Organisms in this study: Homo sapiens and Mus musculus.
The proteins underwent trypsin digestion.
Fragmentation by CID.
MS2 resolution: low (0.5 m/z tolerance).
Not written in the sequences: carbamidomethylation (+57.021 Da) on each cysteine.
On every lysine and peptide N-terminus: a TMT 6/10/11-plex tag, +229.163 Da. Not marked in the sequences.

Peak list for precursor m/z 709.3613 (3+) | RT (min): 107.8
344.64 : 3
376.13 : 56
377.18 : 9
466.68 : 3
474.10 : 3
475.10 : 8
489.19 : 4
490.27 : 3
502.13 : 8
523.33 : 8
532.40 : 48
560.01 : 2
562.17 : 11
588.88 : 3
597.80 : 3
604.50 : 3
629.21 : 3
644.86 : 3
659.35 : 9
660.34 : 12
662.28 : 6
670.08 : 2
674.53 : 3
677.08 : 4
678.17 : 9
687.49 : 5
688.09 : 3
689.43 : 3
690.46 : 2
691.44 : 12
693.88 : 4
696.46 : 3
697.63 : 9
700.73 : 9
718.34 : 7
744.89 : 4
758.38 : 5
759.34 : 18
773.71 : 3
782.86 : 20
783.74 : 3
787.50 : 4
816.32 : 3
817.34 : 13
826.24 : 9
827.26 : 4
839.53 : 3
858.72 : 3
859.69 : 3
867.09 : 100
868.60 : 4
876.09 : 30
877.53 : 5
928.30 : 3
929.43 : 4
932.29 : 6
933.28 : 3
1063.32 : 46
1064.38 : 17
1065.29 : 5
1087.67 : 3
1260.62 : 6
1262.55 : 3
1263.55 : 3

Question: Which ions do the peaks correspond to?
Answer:
m/z 376.13: y(1)
m/z 377.18: y(1) M+1
m/z 466.68: b(7)++
m/z 475.10: y(2)
m/z 532.40: y(7)++ or b(8)++
m/z 562.17: y(3)
m/z 597.80: y(8)++
m/z 662.28: y(9)++
m/z 678.17: a(5)
m/z 691.44: y(4)
m/z 718.34: b(11)++
m/z 782.86: b(12)++
m/z 817.34: b(13)-H2O++
m/z 826.24: b(13)++
m/z 867.09: b(14)-H2O++
m/z 876.09: b(14)++ or y(13)-H2O++
m/z 932.29: b(7)
m/z 933.28: b(7) M+1
m/z 1063.32: b(8) or y(7)

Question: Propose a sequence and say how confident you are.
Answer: GACSTPEMPQFESVK, very strong, 99%

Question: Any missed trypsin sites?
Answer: There are none.

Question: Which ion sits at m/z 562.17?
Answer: The signal at m/z 562.17 corresponds to y(3), namely the last 3 residues (SVK), charge 1+.

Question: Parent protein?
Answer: Band 4.1-like protein 1 (Epb41l1, Q9Z2H5, Mus musculus), residues 681 to 695.

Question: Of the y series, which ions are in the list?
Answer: y1, y2, y3, y4, y8 and y9.